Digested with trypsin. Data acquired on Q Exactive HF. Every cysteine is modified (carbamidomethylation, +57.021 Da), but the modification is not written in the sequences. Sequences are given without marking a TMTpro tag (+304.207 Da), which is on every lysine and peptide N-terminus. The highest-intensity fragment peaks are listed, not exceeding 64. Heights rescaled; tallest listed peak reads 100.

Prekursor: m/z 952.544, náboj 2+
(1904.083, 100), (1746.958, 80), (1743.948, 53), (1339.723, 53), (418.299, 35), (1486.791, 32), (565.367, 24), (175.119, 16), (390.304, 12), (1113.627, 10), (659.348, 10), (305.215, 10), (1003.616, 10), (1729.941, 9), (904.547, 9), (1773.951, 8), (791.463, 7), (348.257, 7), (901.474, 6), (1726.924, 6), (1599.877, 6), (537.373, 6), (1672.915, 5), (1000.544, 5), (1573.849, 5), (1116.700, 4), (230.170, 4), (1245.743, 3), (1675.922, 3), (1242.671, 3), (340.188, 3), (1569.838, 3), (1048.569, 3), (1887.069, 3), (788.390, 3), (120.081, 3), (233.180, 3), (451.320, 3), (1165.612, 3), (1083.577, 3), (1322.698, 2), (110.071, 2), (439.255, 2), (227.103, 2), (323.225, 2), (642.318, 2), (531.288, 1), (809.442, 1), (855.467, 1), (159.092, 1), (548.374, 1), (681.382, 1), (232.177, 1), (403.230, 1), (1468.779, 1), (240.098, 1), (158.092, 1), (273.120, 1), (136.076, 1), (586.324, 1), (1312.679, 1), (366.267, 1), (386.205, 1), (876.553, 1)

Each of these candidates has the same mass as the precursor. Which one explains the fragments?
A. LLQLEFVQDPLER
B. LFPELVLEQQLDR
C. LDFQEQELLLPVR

B, LFPELVLEQQLDR. Matched fragment ions of the b and y series: 4 for A, 18 for B and 4 for C.

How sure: high
Peak assignments: 175.119 is y(1) | 403.230 is y(3) | 531.288 is y(4) | 659.348 is y(5) | 788.390 is y(6) | 901.474 is y(7) | 1000.544 is y(8) | 1113.627 is y(9) | 1242.671 is y(10) | 1339.723 is y(11) | 1486.791 is y(12) | 418.299 is b(1) | 565.367 is b(2) | 791.463 is b(4) | 904.547 is b(5) | 1003.616 is b(6) | 1116.700 is b(7) | 1245.743 is b(8) | 158.092 is y(1)-NH3 | 273.120 is y(2)-NH3 | 386.205 is y(3)-NH3 | 642.318 is y(5)-NH3 | 1322.698 is y(11)-NH3 | 1468.779 is y(12)-H2O | 390.304 is a(1) | 537.373 is a(2) | 876.553 is a(5) | 1904.083 is parent | 227.103 is internal PE | 340.188 is internal PEL | 439.255 is internal PELV | 681.382 is internal PELVLE | 120.081 is Imm-F | 305.215 is whole tag